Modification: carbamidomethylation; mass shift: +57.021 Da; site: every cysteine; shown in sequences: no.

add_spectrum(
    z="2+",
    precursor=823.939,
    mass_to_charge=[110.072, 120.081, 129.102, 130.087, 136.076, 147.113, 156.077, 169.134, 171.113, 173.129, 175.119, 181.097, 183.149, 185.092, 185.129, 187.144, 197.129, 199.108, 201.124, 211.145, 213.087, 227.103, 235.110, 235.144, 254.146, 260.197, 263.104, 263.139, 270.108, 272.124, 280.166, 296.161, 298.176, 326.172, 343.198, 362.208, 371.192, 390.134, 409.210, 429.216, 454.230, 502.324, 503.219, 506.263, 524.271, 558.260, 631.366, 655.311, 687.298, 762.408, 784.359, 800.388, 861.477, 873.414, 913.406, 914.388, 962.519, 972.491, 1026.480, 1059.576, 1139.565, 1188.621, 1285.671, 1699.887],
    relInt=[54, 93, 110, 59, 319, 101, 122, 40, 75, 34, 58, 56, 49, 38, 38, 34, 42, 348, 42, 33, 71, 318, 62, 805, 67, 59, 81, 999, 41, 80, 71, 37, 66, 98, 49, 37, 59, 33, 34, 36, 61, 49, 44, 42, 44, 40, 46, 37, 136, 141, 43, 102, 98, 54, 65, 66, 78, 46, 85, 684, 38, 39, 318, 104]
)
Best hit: VYVPEPTVMEEIIK, 0.99
Modifications: none
Calculated monoisotopic mass: 1645.8637 Da
Explained intensity: 75%
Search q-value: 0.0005
Neutral mass: 1645.863 Da
Order taken from the database: V1-Y2, E11-I12
What each peak is:
129.102 → y1-H2O+
130.087 → y1-NH3+
136.076 → imm. Y
147.113 → y1+
169.134 → int VP-CO
171.113 → int PT-CO
173.129 → int TV-CO
181.097 → int PT-H2O
197.129 → int VP
199.108 → int PT
201.124 → int TV
227.103 → int PE
235.144 → a2+
260.197 → y2+
263.139 → b2+
280.166 → int PTV-H2O
298.176 → int PTV
326.172 → int VPE
362.208 → b3+
390.134 → int MEE
429.216 → int PTVM
502.324 → y4+
503.219 → int MEEI
524.271 → int PEPTV
558.260 → int PTVME
631.366 → y5+
655.311 → int PEPTVM
687.298 → int PTVMEE
762.408 → y6+
861.477 → y7+
962.519 → y8+
1059.576 → y9+
1188.621 → y10+
1285.671 → y11+

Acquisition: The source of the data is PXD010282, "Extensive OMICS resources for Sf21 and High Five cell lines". Species in the dataset: Spodoptera frugiperda and Trichoplusia ni. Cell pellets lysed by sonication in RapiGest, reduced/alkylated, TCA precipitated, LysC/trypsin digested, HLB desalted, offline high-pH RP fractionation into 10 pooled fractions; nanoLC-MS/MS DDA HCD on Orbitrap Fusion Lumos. Experimental condition: strain: Sf21; material: cells; extract: tryptic peptides, high pH reversed-phase prefractionated; method: MaxQuant Andromeda peak list, HCD FTMS. The digestion used trypsin. Fragment peaks have been charge-reduced to 1+ wherever their charge could be determined.